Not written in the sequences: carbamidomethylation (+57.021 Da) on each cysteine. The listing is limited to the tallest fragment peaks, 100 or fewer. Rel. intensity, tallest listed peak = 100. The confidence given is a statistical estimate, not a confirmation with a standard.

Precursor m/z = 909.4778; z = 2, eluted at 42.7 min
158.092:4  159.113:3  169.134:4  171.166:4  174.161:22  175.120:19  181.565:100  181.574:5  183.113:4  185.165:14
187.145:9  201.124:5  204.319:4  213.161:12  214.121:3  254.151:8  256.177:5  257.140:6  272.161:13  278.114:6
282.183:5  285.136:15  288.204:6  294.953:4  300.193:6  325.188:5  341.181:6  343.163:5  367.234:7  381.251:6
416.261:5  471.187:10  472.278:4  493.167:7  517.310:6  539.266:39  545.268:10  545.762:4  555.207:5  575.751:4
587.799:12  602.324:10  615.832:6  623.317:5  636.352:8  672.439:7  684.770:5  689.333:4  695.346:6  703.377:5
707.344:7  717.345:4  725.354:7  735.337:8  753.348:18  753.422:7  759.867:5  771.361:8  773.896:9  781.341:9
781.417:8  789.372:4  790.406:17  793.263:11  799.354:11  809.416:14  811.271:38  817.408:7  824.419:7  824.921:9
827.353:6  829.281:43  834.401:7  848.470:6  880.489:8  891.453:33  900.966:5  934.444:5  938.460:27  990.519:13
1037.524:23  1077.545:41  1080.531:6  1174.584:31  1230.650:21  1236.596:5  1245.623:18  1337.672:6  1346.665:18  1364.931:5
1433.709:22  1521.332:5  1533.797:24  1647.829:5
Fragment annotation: 175.120 y1; 416.261 y3; 517.310 y4; 809.416 y6; 938.460 y7; 1037.524 y8; 1174.584 y9; 587.799 y9++; 1245.623 y10; 623.317 y10++; 1346.665 y11; 1433.709 y12; 717.345 y12++; 773.896 y13++; 1647.829 y14; 824.419 y14++; 272.161 b3; 472.278 b5; 781.417 b8; 880.489 b9; 158.092 y1-NH3; 254.151 b3-H2O; 367.234 b4-H2O; 753.422 a8; 900.966 parent-NH3++; 824.921 y14++ isotope
Best hit: GITISTAHVEYETAK[+42.0106]R
Chance of being right: 0.99
Modified residues: acetylation on K15; Formula: C79H128N22O27; Calculated monoisotopic mass: 1816.9319 Da; Precursor mass error: +5.0 ppm; Backbone bonds with an ion: 12 of 15; Protein match: Elongation factor Tu, mitochondrial (TUF1, P02992); Organism: Saccharomyces cerevisiae

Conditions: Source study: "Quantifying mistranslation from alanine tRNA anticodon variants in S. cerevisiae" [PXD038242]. The sample material stems from Saccharomyces cerevisiae. Conditions of this sample: material: cells; medium: medium lacking leucine and uracil. Digested with trypsin. Note that the data were acquired on Orbitrap Eclipse with HCD fragmentation.